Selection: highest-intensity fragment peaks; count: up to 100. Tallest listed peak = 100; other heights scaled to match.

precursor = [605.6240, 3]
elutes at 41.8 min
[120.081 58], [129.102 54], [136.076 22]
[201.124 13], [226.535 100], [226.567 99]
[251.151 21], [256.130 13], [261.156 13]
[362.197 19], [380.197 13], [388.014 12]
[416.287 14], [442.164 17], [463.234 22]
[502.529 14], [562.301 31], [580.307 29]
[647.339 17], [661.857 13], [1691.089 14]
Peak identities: 120.081: Imm-F | 129.102: y1-H2O | 251.151: b2 | 261.156: y2 | 362.197: y3 | 380.197: b3 | 463.234: b4-H2O | 562.301: b5-H2O | 580.307: b5 | 647.339: y6
Proposed peptide: HLETVPDNDFEGVTNK (prob. 90%)
Modified residues: none
Chemical formula: C78H119N21O29
Calculated mass: 1813.8483 Da
Precursor error: +1.1 ppm
Intensity explained: 45%
Backbone bonds with an ion: 6 of 15
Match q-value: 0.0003
Protein match: W2 domain-containing protein (FOMPIDRAFT_1021680, S8EL27)
Protein positions: 42-57
Measured neutral mass: 1813.850 Da

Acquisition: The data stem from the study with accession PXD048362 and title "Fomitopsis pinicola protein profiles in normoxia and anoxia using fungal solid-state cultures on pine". Species: Fomitopsis pinicola. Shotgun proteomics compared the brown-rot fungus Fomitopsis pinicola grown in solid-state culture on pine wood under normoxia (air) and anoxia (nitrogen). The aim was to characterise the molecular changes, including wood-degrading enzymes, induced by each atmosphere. Digest: trypsin. The instrument used was Orbitrap Exploris 480.